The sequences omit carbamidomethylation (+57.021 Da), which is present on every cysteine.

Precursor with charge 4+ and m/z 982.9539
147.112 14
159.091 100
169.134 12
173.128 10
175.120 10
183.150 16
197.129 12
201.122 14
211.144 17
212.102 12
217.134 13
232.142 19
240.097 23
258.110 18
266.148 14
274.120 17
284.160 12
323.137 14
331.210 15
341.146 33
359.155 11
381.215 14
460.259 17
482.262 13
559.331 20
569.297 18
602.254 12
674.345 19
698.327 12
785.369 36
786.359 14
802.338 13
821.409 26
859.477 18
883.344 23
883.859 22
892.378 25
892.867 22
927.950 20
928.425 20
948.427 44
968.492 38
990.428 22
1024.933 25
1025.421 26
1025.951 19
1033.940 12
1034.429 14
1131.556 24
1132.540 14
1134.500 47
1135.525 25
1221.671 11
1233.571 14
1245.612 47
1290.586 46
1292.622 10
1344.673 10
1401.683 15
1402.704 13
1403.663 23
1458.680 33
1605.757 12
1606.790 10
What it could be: {"LPNTFCGENMHMTSYPVSWSSVIGVWYSESTSFK": 0.90}
Modifications: only the fixed ones; Elemental formula: C177H254N42O54S3; Error: +7.2 ppm; Share of listed intensity explained: 49%; Cleavages seen: 15 of 33; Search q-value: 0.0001; From protein: Cysteine-rich secretory protein 1 (CRISP1, P54107); Location: 94-127; Measured neutral mass: 3927.786 Da; Order taken from the database: L1-P2, N3-Y15, P16-V17, W19-V22, S32-F33
Ion assignments: 159.09: imm W; 1134.50: y9; 1290.59: y11; 948.43: y8; 785.37: y7; 1025.42: b18-NH3^2+; 1024.93: b18-H2O^2+; 892.38: b15^2+; 883.34: b15-H2O^2+; 1403.66: y12; 990.43: b17^2+; 883.86: b15-NH3^2+; 569.30: y5; 211.14: b2; 274.12: int(SW); 183.15: a2; 266.15: int(PVS-H2O); 1233.57: y10; 147.11: y1; 381.22: y3; 482.26: y4; 284.16: int(PVS); 1033.94: b18^2+; 698.33: y6; 212.10: int(PN); 197.13: int(PV); 169.13: int(PV-CO)
Probably mixed in: EQTFGGVNYFFDVEVGR, 2+, precursor 982.46. Ions: 175.12: y1; 232.14: y2; 258.11: b2; 331.21: y3; 359.16: b3; 674.35: y6; 821.41: y7; 1401.68: y12; 1605.76: y14

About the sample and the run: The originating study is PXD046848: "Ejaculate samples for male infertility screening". Origin (species): Homo sapiens. The sample was digested using trypsin. Instrument = Q Exactive HF.